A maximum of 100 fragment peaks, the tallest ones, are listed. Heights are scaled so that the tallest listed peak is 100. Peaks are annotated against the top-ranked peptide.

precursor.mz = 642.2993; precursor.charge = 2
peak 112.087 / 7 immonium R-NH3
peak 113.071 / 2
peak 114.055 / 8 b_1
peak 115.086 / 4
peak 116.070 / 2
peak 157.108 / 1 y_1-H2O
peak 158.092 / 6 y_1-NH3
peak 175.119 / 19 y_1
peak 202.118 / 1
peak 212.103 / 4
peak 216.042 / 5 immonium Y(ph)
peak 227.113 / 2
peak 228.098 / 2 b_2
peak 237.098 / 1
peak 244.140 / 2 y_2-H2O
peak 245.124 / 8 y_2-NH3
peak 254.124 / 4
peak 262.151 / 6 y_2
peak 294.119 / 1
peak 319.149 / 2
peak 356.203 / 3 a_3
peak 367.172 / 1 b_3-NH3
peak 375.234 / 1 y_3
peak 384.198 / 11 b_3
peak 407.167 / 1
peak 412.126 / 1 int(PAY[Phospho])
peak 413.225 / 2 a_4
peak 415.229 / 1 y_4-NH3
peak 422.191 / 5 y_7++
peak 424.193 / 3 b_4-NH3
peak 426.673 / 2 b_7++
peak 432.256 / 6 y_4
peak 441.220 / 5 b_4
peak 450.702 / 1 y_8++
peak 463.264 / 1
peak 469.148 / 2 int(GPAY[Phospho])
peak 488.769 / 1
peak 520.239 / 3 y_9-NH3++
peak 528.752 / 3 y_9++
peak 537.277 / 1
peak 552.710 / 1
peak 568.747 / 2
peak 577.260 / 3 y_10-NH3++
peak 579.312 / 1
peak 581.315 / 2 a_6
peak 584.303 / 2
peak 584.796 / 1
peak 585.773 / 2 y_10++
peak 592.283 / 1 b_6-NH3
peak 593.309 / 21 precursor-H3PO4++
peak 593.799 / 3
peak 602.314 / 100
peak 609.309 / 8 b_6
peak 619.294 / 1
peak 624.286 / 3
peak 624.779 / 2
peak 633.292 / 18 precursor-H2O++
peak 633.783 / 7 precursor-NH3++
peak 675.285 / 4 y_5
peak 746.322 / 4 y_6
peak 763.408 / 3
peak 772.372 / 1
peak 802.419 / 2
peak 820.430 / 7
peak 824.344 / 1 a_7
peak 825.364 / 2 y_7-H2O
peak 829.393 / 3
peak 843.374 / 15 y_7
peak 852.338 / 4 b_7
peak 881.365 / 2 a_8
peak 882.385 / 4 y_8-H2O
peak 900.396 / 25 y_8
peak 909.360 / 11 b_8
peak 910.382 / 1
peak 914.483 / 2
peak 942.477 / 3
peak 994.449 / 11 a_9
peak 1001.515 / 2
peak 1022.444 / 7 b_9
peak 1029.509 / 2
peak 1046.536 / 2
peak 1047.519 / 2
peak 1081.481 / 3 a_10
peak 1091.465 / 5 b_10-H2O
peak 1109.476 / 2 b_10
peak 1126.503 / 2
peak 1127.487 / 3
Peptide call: [Acetyl]-ANRGPAY[Phospho]GLSR (99%)
Mods: acetylation on the N-terminus and phosphorylation on Y7 | Molecular formula: C51H83N18O19P | Matched intensity: 61% | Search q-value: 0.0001 | Organism: Homo sapiens | Stretches of unproven order: none

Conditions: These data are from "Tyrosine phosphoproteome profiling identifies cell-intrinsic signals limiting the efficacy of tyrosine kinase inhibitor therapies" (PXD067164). Taxon: Homo sapiens. Sample details: material: cultured cancer cells; medium: RPMI-1640 with 10% FBS; extract: phosphotyrosine peptide immunoprecipitation then Fe-NTA enrichment. enzyme=trypsin. Spectra from Orbitrap Exploris 480, fragmentation method HCD.